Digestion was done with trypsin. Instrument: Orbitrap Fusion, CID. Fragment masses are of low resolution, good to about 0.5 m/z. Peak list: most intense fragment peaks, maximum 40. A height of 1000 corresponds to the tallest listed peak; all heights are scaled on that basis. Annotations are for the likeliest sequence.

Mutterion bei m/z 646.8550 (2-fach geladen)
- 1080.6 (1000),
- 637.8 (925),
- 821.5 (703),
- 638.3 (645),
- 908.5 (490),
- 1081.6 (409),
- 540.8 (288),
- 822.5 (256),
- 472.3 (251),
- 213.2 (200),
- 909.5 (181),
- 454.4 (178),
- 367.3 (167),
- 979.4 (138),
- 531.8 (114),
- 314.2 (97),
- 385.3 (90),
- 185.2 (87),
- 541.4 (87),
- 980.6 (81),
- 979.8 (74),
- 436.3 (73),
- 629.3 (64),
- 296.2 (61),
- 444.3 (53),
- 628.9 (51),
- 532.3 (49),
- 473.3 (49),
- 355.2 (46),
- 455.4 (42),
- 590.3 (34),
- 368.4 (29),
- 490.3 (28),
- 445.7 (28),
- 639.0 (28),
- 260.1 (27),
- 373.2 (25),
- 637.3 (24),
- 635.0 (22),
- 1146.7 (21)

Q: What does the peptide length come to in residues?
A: Residues: 12.

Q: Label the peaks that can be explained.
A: 1080.6 -> y10, 637.8 -> p-H2O(2+), 821.5 -> y7, 908.5 -> y8, 1081.6 -> y10 13C, 540.8 -> y10(2+), 822.5 -> y7 13C, 472.3 -> b5, 213.2 -> b2, 909.5 -> y8 13C, 454.4 -> b5-H2O, 367.3 -> b4-H2O, 979.4 -> y9, 531.8 -> y10-H2O(2+), 314.2 -> b3, 385.3 -> b4, 185.2 -> a2, 296.2 -> b3-H2O, 444.3 -> a5, 455.4 -> b5-H2O 13C, 590.3 -> y11(2+), 368.4 -> b4-H2O 13C, 445.7 -> y8-H2O(2+), 637.3 -> y5, 1146.7 -> b11

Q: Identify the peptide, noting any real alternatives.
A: LVTASPSFTLEK, confident

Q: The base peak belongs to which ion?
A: At m/z 1080.6: y10, corresponding to the last 10 residues (TASPSFTLEK), charge 1+.